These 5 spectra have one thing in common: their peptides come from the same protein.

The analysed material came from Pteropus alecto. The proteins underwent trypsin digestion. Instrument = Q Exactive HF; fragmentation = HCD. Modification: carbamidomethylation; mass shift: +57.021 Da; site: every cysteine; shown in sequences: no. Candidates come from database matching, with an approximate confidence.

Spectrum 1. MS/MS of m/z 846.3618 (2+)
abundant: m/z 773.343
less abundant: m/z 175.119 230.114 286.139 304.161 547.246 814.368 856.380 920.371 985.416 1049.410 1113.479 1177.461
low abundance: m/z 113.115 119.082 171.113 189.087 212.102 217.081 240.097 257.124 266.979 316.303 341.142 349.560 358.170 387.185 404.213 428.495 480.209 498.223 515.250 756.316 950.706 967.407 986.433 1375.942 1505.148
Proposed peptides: {"LGDTQQEM(+15.99)PENEER": "99%"}
Matched peaks: 171.113 = b2, 175.119 = y1, 189.087 = internal DT-CO, 212.102 = internal TQ-H2O, 217.081 = internal DT, 230.114 = internal TQ, 257.124 = internal QQ, 286.139 = b3, 304.161 = y2, 358.170 = internal TQQ, 387.185 = b4, 498.223 = b5-NH3, 515.250 = b5, 547.246 = y4, 756.316 = y6-NH3, 773.343 = y6, 814.368 = precursor-CH4SO^2, 856.380 = y7-CH4SO, 920.371 = y7, 985.416 = y8-CH4SO, 1049.410 = y8, 1113.479 = y9-CH4SO, 1177.461 = y9

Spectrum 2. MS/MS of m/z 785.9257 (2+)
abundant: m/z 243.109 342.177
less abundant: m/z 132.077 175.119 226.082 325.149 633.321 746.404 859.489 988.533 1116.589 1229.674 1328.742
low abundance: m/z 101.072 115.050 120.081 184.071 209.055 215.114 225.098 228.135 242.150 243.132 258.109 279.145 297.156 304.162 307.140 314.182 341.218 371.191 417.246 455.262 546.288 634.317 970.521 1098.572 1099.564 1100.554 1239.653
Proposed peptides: {"NQVLQELISELER": "99%"}
Matched peaks: 101.072 = Imm-Q, 175.119 = y1, 215.114 = a2, 225.098 = b2-H2O, 226.082 = b2-NH3, 228.135 = internal QV, 242.150 = internal LQ, 243.109 = b2, 243.132 = internal EL, 258.109 = internal QE, 304.162 = y2, 314.182 = a3, 325.149 = b3-NH3, 341.218 = internal QVL, 342.177 = b3, 371.191 = internal LQE, 417.246 = y3, 455.262 = b4, 546.288 = y4, 633.321 = y5, 746.404 = y6, 859.489 = y7, 970.521 = y8-H2O, 988.533 = y8, 1098.572 = y9-H2O, 1099.564 = y9-NH3, 1116.589 = y9, 1229.674 = y10, 1328.742 = y11

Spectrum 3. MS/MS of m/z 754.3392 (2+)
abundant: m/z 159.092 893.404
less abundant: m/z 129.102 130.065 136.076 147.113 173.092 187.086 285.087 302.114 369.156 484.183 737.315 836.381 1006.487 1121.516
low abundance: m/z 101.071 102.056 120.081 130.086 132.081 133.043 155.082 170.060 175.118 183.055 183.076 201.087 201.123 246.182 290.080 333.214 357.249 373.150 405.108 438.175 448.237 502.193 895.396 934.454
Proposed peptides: {"EAWDLGVCEDSVK": "99%"}
Matched peaks: 102.056 = a1, 129.102 = y1-H2O, 130.086 = y1-NH3, 133.043 = Imm-C(cam), 147.113 = y1, 159.092 = Imm-W, 173.092 = a2, 183.076 = b2-H2O, 201.087 = b2, 246.182 = y2, 290.080 = internal CE, 302.114 = internal WD, 333.214 = y3, 369.156 = y6^2, 373.150 = internal AWD, 405.108 = internal CED, 448.237 = y4, 484.183 = b4-H2O, 502.193 = b4, 737.315 = y6, 836.381 = y7, 893.404 = y8, 1006.487 = y9, 1121.516 = y10

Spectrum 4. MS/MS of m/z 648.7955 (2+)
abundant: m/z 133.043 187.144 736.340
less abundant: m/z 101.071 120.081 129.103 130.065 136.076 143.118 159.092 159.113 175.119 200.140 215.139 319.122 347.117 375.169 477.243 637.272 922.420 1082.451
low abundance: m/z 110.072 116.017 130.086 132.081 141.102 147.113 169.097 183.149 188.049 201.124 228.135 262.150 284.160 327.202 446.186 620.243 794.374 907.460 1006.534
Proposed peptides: {"TLCWVCSQSR": "99%"}
Matched peaks: 101.071 = Imm-Q, 133.043 = Imm-C(cam), 159.092 = Imm-W, 175.119 = y1, 187.144 = a2, 215.139 = b2, 262.150 = y2, 319.122 = internal CW-CO, 347.117 = internal CW, 375.169 = b3, 446.186 = internal CWV, 477.243 = y4, 620.243 = y5-NH3, 637.272 = y5, 736.340 = y6, 922.420 = y7, 1082.451 = y8

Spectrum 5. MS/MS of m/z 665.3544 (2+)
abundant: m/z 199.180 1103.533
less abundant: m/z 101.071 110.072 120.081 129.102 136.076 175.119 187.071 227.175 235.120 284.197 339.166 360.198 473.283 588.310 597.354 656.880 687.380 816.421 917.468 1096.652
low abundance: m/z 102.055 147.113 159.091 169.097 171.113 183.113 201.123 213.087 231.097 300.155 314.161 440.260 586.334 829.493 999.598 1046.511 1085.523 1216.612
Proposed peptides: {"ILGETEVDLGQR": "99%"}
Matched peaks: 101.071 = Imm-Q, 102.055 = Imm-E, 171.113 = internal LG, 175.119 = y1, 187.071 = internal GE, 199.180 = a2, 213.087 = internal ET-H2O, 227.175 = b2, 231.097 = internal ET, 284.197 = b3, 300.155 = internal LGE, 360.198 = y3, 473.283 = y4, 588.310 = y5, 687.380 = y6, 816.421 = y7, 917.468 = y8, 1046.511 = y9, 1085.523 = y10-H2O, 1103.533 = y10, 1216.612 = y11
Probable second peptide in the scan: HPPAVYLLPPAR (2+), giving 235.120 = b2, 440.260 = y4, 829.493 = y7, 999.598 = y9, 1096.652 = y10

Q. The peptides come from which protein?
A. E3 ubiquitin-protein ligase TRIM21 (PAL_GLEAN10000640, L5L2E9).

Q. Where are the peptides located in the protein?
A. TLCWVCSQSR (109-118), ILGETEVDLGQR (212-223), NQVLQELISELER (224-236), LGDTQQEMPENEER (313-326), EAWDLGVCEDSVK (354-366).

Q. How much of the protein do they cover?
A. 62 of 471 residues (13%).